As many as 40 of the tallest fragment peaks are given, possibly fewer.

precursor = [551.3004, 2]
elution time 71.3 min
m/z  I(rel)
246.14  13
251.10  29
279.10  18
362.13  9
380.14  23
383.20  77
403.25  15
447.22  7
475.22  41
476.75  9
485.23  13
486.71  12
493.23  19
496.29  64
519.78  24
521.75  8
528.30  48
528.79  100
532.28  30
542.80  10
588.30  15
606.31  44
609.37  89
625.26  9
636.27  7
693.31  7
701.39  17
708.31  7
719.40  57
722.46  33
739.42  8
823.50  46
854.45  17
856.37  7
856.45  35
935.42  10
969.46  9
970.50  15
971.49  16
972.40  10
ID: DYTILLHNI
Assignment confidence: 0.99
Alternatives: none found
Modifications: none; Formula: C51H80N12O15; Calculated mass: 1100.5866 Da; Precursor error: -0.3 ppm; Matched intensity: 65%; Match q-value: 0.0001; From protein: Latexin (LXN, Q9BS40); Organism: Homo sapiens
Peak identities: y5 609.37, y3 383.20, y4 496.29, b6 719.40, y7 823.50, b5 606.31, b4-H2O 475.22, b7 856.45, y6 722.46, a2 251.10, b3 380.14, b4 493.23, b2 279.10, b6-H2O 701.39, b5-H2O 588.30, b8 970.50, y7-H2O^2 403.25, y2 246.14, b3-H2O 362.13, b8-H2O^2 476.75

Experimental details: Organism: Homo sapiens. HLA class I and II immunoaffinity purification (W6/32, Tü39, L243); peptides analysed in technical replicates on nanoElute-timsTOF Pro in PASEF mode with CID, or on Ultimate 3000-Orbitrap Fusion Lumos with CID/HCD, 90 min gradient. The sample: extract: HLA ligand immunoaffinity purification; method: Orbitrap Fusion Lumos DDA. Which protease was used? None; the peptides were measured undigested. Fragmented using CID.